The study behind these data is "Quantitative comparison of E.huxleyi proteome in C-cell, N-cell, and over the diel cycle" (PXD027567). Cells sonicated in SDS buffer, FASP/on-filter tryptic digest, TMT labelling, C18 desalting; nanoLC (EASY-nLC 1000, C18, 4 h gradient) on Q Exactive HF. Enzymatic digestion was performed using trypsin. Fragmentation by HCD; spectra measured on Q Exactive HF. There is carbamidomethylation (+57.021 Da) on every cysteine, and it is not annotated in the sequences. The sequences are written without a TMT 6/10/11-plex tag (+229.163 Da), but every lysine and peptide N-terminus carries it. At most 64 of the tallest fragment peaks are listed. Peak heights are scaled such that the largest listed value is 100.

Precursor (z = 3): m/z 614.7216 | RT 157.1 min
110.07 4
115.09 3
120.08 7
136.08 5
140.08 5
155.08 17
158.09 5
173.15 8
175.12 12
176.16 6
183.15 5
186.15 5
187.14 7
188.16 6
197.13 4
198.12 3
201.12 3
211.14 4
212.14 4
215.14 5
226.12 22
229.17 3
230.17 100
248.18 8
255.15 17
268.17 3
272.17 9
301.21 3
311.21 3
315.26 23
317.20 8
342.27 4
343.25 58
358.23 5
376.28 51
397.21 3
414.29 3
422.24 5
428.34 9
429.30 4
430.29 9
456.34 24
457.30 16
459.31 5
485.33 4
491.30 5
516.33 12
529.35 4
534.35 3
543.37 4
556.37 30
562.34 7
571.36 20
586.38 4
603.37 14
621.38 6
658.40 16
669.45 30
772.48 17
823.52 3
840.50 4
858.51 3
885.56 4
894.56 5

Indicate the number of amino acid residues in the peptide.
Its length is 15 residues.

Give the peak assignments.
y1 +K = 376.28, y3 +GT = 534.35, y4 +S = 621.38, b1 +A = 301.21, b2 +G = 358.23, b3 +V = 457.30, b4 +V = 556.37, b5 +L = 669.45, b7 +PG = 823.52, b8 +A = 894.56, y2-18 = 459.31, y3-18 = 516.33, y4-18 = 603.37, a3 = 429.30, internal PGA = 226.12, internal LPG = 268.17, intact tag = 230.17

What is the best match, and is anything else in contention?
AGVVLPGALTLSGTK
Conf.: 0.99

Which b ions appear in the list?
b1, b2, b3, b4, b5, b7 and b8.

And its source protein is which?
Light harvesting protein (EMIHUDRAFT_471734, R1CA58), residues 242 to 256; it is shared, with other genes numbering 2.

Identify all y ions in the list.
y1, y3 and y4.

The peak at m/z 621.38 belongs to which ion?
Peak m/z 621.38 -> y4: the last 4 residues (SGTK), charge 1+.